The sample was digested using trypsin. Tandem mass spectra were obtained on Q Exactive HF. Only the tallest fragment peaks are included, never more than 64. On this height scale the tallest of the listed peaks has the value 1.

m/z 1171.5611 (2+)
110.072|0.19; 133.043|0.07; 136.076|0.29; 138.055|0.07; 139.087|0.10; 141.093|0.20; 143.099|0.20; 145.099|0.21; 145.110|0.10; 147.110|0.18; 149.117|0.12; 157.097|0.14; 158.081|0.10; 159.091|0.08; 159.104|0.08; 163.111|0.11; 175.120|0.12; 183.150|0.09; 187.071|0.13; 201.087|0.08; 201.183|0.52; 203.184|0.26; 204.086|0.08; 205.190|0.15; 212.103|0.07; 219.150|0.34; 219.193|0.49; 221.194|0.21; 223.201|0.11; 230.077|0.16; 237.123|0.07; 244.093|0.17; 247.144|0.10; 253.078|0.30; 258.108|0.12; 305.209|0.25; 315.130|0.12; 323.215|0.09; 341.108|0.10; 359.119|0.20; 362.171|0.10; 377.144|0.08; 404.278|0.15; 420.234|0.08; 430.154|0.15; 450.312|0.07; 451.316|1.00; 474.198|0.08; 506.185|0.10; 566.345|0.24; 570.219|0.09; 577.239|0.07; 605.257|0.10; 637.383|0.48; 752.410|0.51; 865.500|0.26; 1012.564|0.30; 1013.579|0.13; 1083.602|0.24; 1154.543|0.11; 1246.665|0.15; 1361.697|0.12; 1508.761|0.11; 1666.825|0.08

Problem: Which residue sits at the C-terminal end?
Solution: K, lysine.

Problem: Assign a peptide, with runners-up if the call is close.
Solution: {"FVDGGEAGTFDYAFIDADK(+304.21)": "99%"}

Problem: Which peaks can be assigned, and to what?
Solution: y1+ +K(+304.21) (451.316), y2+ +D (566.345), y3+ +A (637.383), y4+ +D (752.410), y5+ +I (865.500), y6+ +F (1012.564), y7+ +A (1083.602), y8+ +Y (1246.665), y9+ +D (1361.697), y10+ +F (1508.761), y12+ +GT (1666.825), b2+ +FV (247.144), b3+ +D (362.171), b6+ +GGE (605.257), a2+ (219.150), internal DGG (230.077), internal GGE (244.093), internal GEA (258.108), internal GGEA (315.130), internal DGGE (359.119), Imm-Y (136.076)

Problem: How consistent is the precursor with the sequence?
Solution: Computed m/z 1171.5601, giving +0.8 ppm error.

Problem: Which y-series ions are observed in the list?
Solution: y1, y2, y3, y4, y5, y6, y7, y8, y9, y10 and y12.

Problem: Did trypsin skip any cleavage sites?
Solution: Zero missed sites.